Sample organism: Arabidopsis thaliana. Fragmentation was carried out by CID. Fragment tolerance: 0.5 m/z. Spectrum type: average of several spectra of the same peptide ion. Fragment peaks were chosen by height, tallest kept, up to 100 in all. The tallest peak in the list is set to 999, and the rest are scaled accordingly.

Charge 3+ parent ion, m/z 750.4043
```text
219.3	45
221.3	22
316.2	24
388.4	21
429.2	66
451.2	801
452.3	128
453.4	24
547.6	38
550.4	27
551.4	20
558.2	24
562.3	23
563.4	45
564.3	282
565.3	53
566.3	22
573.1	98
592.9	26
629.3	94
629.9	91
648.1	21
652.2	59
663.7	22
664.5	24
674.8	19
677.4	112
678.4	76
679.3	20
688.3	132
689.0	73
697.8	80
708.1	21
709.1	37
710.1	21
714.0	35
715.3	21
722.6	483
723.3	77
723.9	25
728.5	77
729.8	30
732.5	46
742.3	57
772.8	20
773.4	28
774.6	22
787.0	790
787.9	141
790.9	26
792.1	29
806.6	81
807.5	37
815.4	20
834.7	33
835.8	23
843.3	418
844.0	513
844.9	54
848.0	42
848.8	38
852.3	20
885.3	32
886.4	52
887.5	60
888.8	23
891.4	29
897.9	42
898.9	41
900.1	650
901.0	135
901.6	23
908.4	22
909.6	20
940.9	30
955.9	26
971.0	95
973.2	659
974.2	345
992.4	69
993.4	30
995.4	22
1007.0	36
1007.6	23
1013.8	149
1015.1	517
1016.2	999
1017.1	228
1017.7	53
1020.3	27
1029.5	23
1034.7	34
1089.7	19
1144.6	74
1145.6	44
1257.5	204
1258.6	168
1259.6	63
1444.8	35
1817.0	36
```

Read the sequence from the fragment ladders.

Precursor at m/z 750.4043 and 3+, hence neutral mass 2248.191 Da.

The y-ion series, read from the C-terminus, with a start of 19.018 (water plus a proton):
y1 451.2: +432.2 = K(+304.21)
y2 564.3: +113.1 = L/I
y3 677.4: +113.1 = L/I
y4 806.6: +129.2 = E
The last y ion falls 1442.6 short of MH+, which corresponds to a gap, left open

For the b series, read from the N-terminus and start from a proton (1.007):
b ion 652.2: +651.2 = a gap, left open
b ion 815.4: +163.2 = Y
b ion 886.4: +71.0 = A
b ion 1144.6: +258.2 = a gap consistent with E + E
b ion 1257.5: +112.9 = L/I

Across the two ladders, b 1257.5 to the complement of y 806.6: 186.1 = W

Combined: (651.2 Da)YA(258.2 Da)LWELLK[+304.2054]. These steps give only the mass of each gap. I and L are not distinguished.

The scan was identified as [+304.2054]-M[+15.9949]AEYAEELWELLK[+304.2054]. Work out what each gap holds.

[+304.2054]-M[+15.9949]AE weighs 651.320, for the gap of 651.2.
EE weighs 258.085, for the gap of 258.2.
Total: 2248.191 Da calculated, 2248.191 Da from the precursor.

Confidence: near certain
Ion assignments: {"y1 +K[+304.2054]": 451.2, "y2 +L": 564.3, "y3 +L": 677.4, "y4 +E": 806.6, "b3 +[+304.2054]-M[+15.9949]AE": 652.2, "b4 +Y": 815.4, "b5 +A": 886.4, "b7 +EE": 1144.6, "b7²⁺": 573.1, "b8 +L": 1257.5, "b8²⁺": 629.3, "b9²⁺ +W": 722.6, "b10²⁺ +E": 787.0, "b11²⁺ +L": 843.3, "b12²⁺ +L": 900.1, "y2 isotope": 565.3, "y4 isotope": 807.5, "b7 isotope": 1145.6, "b8 isotope": 1258.6}